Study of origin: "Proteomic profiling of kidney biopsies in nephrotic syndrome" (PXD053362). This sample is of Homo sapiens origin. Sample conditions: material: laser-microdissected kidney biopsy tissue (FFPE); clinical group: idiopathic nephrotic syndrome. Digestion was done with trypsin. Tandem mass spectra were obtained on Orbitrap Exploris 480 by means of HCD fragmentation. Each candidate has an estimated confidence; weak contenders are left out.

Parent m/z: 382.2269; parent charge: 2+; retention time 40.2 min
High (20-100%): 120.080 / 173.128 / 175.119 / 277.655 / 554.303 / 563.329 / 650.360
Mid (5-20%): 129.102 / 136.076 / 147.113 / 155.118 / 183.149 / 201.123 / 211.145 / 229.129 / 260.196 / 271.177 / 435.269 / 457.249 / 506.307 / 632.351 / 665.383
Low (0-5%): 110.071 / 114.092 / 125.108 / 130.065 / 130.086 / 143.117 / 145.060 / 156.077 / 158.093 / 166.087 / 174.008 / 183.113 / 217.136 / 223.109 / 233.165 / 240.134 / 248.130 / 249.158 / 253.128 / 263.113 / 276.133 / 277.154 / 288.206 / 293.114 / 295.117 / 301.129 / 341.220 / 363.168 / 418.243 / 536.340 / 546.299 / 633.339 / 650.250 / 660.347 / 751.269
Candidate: LSGAFLR
Confidence in the match: 0.99
Elemental formula: C35H58N10O9
Monoisotopic mass: 762.4388 Da
Precursor mass error: +0.6 ppm
Bonds covered: 6 of 6
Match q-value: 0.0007
Protein match: Hydroxyproline dehydrogenase (PRODH2, Q9UF12)
Species: Homo sapiens
Neutral mass: 762.439 Da
Order taken from the database: none
What each peak is: 120.080 (imm. F) | 145.060 (int SG) | 158.093 (y1-NH3) | 173.128 (a2) | 175.119 (y1) | 183.113 (b2-H2O) | 201.123 (b2) | 240.134 (b3-H2O) | 271.177 (y2-NH3) | 276.133 (int GAF) | 288.206 (y2) | 363.168 (int SGAF) | 418.243 (y3-NH3) | 435.269 (y3) | 506.307 (y4) | 546.299 (y5-NH3) | 563.329 (y5) | 632.351 (y6-H2O) | 633.339 (y6-NH3) | 650.360 (y6)